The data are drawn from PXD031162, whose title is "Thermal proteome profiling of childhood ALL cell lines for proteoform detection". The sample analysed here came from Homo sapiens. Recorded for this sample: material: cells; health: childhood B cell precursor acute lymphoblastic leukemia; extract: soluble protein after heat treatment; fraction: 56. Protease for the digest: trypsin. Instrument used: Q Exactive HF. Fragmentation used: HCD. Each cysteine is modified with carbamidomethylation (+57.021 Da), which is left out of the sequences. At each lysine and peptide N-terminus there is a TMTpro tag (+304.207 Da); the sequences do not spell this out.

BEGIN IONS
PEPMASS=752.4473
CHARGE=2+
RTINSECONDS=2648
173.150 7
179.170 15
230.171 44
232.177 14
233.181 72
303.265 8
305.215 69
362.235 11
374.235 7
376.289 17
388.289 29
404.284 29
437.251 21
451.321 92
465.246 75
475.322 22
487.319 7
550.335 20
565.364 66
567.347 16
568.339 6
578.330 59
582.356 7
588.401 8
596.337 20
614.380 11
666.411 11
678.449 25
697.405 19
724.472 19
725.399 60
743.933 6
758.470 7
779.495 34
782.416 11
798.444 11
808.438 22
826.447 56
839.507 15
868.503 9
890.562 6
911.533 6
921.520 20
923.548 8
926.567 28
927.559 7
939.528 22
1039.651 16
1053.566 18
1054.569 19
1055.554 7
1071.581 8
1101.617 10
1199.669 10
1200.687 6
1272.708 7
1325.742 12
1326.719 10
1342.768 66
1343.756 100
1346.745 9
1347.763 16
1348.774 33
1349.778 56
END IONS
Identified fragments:
ion	m/z
y_1+ +K	451.321
y_2+ +N	565.364
y_3+ +I	678.449
y_4+ +T	779.495
y_5+ +F	926.567
y_6+ +L	1039.651
b_1+ +C	465.246
b_2+ +L	578.330
b_3+ +F	725.399
b_4+ +T	826.447
b_5+ +I	939.528
b_6+ +N	1053.566
b_4-H2O+	808.438
b_5-H2O+	921.520
a_1+	437.251
a_2+	550.335
a_3+	697.405
a_5+	911.533
p-NH3++	743.933
whole tag	305.215
b_6+ M+1	1054.569
Top candidate: CLFTINK
Estimated confidence: almost certain
Mods: only the fixed ones
Chemical formula: C56[13C]14H116N12[15N]4O17S
Precursor mass error: +1.6 ppm
Cleavages seen: 6 of 6
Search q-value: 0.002
Precursor neutral mass: 1502.880 Da
Order not fixed by the main ion series: none